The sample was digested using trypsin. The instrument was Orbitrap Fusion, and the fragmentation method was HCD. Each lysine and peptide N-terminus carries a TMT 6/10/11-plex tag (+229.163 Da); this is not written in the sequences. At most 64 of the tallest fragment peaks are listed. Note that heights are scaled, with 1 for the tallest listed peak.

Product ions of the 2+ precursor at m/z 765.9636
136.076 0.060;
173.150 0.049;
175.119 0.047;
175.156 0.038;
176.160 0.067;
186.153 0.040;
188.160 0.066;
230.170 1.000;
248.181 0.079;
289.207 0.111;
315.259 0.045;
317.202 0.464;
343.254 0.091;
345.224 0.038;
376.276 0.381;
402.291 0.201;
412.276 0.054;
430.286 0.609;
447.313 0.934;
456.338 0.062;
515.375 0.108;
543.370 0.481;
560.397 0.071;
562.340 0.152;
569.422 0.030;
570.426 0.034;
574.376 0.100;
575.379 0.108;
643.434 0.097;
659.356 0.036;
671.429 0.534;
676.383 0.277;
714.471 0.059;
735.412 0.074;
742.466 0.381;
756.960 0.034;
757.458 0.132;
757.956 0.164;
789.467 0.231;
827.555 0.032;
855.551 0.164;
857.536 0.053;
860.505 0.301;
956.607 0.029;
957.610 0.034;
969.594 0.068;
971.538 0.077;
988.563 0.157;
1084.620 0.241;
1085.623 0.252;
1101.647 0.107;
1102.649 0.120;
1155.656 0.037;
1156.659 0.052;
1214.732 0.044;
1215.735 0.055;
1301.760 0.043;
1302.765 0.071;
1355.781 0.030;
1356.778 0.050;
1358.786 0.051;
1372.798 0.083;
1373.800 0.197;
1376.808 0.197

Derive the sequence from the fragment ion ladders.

The precursor has m/z 765.9636 and charge 2+, which gives a neutral mass of 1529.913 Da.

y ladder from the C-terminus, baseline water + proton = 19.018:
y1 376.276: +357.258 = K(+229.16)
y2 447.313: +71.037 = A
y3 562.340: +115.027 = D
y4 676.383: +114.043 = N
y5 789.467: +113.084 = L/I
y6 860.505: +71.038 = A
y7 988.563: +128.058 = Q
y8 1101.647: +113.084 = L/I
y9 1214.732: +113.085 = L/I
Taking the last y ion from MH+ leaves 316.19 = S with the terminal +229.16

From the N-terminus, the b series, with one proton (1.007) as its origin:
b1 317.202: +316.195 = S with the terminal +229.16
b2 430.286: +113.084 = L/I
b3 543.370: +113.084 = L/I
b4 671.429: +128.059 = Q
b5 742.466: +71.037 = A
b6 855.551: +113.085 = L/I
b7 969.594: +114.043 = N
b8 1084.620: +115.026 = D
b9 1155.656: +71.036 = A
Spacing between the final b ion and MH+ minus water: 357.25 = K(+229.16)

Answer: the peptide is SLLQALNDAK, with calculated mass 1529.918 Da. The steps do not tell L from I, so the letters chosen there are not shown by the ladders.

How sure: 99%
Fragment annotation: 376.276: y1, 447.313: y2, 562.340: y3, 676.383: y4, 789.467: y5, 860.505: y6, 988.563: y7, 1101.647: y8, 1214.732: y9, 317.202: b1, 430.286: b2, 543.370: b3, 671.429: b4, 742.466: b5, 855.551: b6, 969.594: b7, 1084.620: b8, 1155.656: b9, 659.356: y4-NH3, 971.538: y7-NH3, 412.276: b2-H2O, 289.207: a1, 402.291: a2, 515.375: a3, 643.434: a4, 714.471: a5, 827.555: a6, 756.960: parent-H2O 2+, 757.458: parent-NH3 2+, 230.170: tag ion, 757.956: parent-NH3 2+ iso1, 1085.623: b8 iso1, 1102.649: y8 iso1, 1156.659: b9 iso1, 1215.735: y9 iso1